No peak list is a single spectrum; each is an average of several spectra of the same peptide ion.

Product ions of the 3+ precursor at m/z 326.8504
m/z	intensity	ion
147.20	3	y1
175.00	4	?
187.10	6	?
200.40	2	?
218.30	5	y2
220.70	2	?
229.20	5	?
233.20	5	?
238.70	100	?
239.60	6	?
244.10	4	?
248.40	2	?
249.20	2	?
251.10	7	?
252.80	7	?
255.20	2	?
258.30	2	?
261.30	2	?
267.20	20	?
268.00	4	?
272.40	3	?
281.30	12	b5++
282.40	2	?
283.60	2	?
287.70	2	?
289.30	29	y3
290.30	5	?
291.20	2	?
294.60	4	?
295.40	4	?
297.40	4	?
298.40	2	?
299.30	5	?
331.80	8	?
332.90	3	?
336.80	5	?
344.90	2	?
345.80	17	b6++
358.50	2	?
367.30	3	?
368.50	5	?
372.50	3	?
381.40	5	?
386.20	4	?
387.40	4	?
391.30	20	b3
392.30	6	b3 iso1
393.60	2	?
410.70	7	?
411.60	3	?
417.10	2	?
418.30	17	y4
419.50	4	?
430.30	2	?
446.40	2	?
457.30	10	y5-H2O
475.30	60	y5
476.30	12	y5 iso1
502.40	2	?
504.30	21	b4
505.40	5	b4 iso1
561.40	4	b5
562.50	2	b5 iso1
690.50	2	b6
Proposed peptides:
1) SRFLGEAAK - confident, 99%
Modified residues: none
Formula: C43H71N13O13
Calculated mass: 977.5294 Da
Matched intensity: 44%
Bond coverage: 6 of 8
Taxon: Schizosaccharomyces pombe

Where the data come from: This one is from Schizosaccharomyces pombe. Method used for fragmentation: CID. Fragment masses are of low resolution, good to about 0.5 m/z.